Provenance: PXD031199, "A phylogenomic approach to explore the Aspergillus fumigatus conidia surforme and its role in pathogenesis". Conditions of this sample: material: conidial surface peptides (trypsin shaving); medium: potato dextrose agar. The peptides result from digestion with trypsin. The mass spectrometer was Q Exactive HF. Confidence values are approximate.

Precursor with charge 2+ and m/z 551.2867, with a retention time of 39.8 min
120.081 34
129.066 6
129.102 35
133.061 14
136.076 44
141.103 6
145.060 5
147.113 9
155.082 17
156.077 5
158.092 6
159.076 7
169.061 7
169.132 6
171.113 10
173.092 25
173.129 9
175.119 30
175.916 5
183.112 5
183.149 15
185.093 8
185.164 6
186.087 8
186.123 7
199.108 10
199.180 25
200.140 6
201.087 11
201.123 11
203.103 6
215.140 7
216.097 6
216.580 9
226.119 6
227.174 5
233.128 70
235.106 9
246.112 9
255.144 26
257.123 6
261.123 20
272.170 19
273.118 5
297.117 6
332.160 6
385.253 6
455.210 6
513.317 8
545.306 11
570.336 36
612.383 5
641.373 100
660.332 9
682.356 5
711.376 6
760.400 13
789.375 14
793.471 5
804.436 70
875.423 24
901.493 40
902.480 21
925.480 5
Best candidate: AEPYAGQLPR, probability 99%
Modified residues: none | Chemical formula: C49H76N14O15 | Calculated monoisotopic mass: 1100.5615 Da | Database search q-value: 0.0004 | Precursor neutral mass: 1100.559 Da | Order not fixed by the main ion series: A1-E2
Annotation:
120.081 34 ?
129.066 6 AG internal
129.102 35 ?
133.061 14 ?
136.076 44 immonium Y
141.103 6 ?
145.060 5 ?
147.113 9 ?
155.082 17 ?
156.077 5 ?
158.092 6 y1-NH3
159.076 7 ?
169.061 7 ?
169.132 6 ?
171.113 10 ?
173.092 25 a2
173.129 9 ?
175.119 30 y1
175.916 5 ?
183.112 5 ?
183.149 15 ?
185.093 8 ?
185.164 6 ?
186.087 8 GQ internal
186.123 7 ?
199.108 10 ?
199.180 25 ?
200.140 6 ?
201.087 11 b2
201.123 11 ?
203.103 6 ?
215.140 7 ?
216.097 6 ?
216.580 9 ?
226.119 6 ?
227.174 5 ?
233.128 70 PY-CO internal
235.106 9 YA internal
246.112 9 ?
255.144 26 y2-NH3
257.123 6 AGQ internal
261.123 20 PY internal
272.170 19 y2
273.118 5 ?
297.117 6 ?
332.160 6 PYA internal
385.253 6 y3
455.210 6 ?
513.317 8 y4
545.306 11 ?
570.336 36 y5
612.383 5 ?
641.373 100 y6
660.332 9 ?
682.356 5 ?
711.376 6 ?
760.400 13 ?
789.375 14 ?
793.471 5 ?
804.436 70 y7
875.423 24 ?
901.493 40 y8
902.480 21 ?
925.480 5 ?